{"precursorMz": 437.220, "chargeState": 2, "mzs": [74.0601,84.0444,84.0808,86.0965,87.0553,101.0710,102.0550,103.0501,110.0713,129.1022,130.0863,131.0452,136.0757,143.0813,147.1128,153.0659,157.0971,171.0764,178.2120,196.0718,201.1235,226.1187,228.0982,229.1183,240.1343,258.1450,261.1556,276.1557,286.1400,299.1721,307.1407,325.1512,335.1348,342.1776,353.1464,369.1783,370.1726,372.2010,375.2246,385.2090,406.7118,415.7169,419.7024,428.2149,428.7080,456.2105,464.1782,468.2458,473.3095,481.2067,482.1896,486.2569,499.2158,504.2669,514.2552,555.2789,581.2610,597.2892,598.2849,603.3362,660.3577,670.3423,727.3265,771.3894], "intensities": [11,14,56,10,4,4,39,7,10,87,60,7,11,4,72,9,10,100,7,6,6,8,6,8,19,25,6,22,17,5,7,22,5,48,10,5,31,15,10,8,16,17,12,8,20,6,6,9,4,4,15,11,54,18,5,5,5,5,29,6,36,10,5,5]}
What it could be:
1. [+42.0106]-GGAAADIEK - near certain
Mods: acetylation on the N-terminus
Theoretical neutral mass: 872.4240 Da
Bonds covered: 4 of 8
Observed mass: 872.425 Da
Order not shown by the fragments: G1-A3, D6-I7
What each peak is: {"147.1128": "y1+", "276.1557": "y2+", "504.2669": "y4+", "228.0982": "b3+", "370.1726": "b5+", "598.2849": "b7+", "727.3265": "b8+", "129.1022": "y1-H2O+", "130.0863": "y1-NH3+", "258.1450": "y2-H2O+", "486.2569": "y4-H2O+", "342.1776": "a5+", "428.2149": "precursor-H2O++", "428.7080": "precursor-NH3++", "84.0444": "imm E-H2O", "84.0808": "imm K-NH3", "86.0965": "imm L/I", "102.0550": "imm E"}

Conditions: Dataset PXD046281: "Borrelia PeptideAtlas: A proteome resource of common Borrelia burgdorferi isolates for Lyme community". Sample source (organism): Borreliella burgdorferi. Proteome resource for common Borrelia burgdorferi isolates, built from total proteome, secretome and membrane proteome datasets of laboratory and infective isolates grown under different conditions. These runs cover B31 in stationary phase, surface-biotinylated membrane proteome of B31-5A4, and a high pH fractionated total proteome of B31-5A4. Sample details: run type: fraction series; strain: B31-5A4; extract: total proteome, high pH reversed-phase fractionation; fraction: fraction 4.